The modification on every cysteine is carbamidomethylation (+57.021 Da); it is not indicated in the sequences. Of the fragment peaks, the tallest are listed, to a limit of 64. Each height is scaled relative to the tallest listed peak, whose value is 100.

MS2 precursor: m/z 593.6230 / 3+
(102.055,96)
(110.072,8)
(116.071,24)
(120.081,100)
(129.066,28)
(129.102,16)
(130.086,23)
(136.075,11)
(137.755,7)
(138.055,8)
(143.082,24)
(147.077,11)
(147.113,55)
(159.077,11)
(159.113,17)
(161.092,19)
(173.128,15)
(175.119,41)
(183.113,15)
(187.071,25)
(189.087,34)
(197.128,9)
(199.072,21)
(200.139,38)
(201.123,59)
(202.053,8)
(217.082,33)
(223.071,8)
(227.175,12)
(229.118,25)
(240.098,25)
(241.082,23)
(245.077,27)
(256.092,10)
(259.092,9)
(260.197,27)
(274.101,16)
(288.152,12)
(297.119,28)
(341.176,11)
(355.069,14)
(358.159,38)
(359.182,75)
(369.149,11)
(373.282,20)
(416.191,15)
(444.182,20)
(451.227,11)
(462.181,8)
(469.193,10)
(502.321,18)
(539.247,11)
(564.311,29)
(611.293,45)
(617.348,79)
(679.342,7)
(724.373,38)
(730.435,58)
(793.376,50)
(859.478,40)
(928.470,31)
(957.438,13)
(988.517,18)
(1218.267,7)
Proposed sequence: STGESISEEEIDELLK (prob. 99%)
Modified residues: none
Monoisotopic mass: 1777.8469 Da
Explained intensity: 36%
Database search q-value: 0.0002
Protein match: Troponin C, skeletal muscle (tnnc2.2, Q9I8U8)
Organism: Danio rerio
Neutral mass: 1777.847 Da
Fragment assignments:
ion	m/z
y1	147.11
y2	260.20
y3	373.28
y4	502.32
y5	617.35
y6	730.44
y7	859.48
y8	988.52
b2	189.09
b5	462.18
y1-H2O	129.10
y1-NH3	130.09
a2	161.09
internal GES-H2O	256.09
internal GES	274.10
internal SIS	288.15
internal EID	358.16
imm. E	102.06

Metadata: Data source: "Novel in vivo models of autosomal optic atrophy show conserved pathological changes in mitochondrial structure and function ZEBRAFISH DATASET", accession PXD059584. The origin of the sample is Danio rerio. Digestion protease: trypsin. Tandem mass spectra were obtained on Q Exactive. The peak lists were processed by MaxQuant, which moves fragments of known charge to their 1+ m/z.